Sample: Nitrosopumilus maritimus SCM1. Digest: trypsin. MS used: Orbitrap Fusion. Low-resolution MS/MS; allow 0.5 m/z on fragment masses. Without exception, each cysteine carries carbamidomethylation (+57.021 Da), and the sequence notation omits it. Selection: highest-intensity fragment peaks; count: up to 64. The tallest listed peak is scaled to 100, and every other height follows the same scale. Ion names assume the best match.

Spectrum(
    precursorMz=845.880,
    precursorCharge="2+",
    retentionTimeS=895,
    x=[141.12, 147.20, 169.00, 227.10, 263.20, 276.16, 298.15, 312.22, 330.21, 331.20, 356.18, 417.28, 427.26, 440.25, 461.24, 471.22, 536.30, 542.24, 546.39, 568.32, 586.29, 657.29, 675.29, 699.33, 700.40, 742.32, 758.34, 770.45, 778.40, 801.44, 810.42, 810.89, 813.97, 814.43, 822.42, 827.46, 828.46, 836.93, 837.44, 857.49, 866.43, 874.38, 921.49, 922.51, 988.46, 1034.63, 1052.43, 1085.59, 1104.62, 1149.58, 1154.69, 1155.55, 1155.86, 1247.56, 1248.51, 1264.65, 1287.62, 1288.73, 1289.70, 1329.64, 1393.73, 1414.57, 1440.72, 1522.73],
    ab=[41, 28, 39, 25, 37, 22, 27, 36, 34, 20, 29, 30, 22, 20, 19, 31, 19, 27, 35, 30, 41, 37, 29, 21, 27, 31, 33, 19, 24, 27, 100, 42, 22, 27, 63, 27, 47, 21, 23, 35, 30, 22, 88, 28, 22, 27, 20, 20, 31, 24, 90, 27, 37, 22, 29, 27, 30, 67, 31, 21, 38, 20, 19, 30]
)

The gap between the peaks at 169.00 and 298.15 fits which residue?
Difference 129.15, in line with glutamate (E) (residue mass 129.04).

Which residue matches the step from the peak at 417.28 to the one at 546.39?
The observed gap, 129.11, agrees with the residue mass of glutamate (E), 129.04.

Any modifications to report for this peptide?
Yes. The peptide carries the following: oxidation on M9.

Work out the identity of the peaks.
ion	m/z
y1 +K	147.20
y4 +NGV	417.28
y5 +E	546.39
y6 +E	675.29
y7 +M[Oxidation]	822.42
y8 +V	921.49
y8 2+	461.24
y9 +I	1034.63
y10 +D	1149.58
y11 +D	1264.65
y12 +E	1393.73
y13 +E	1522.73
y14 2+ +P	810.42
b2 +AP	169.00
b3 +E	298.15
b4 +E	427.26
b5 +D	542.24
b6 +D	657.29
b7 +I	770.45
y11-NH3	1247.56
y14-H2O 2+	801.44
a2	141.12
a9	988.46
p-H2O 2+	836.93
y8 iso1	922.51

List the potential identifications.
* APEEDDIVM[Oxidation]EENGVK (confidence 99%)

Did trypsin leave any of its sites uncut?
It has none.

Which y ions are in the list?
y1, y4, y5, y6, y7, y8, y9, y10, y11, y12, y13 and y14.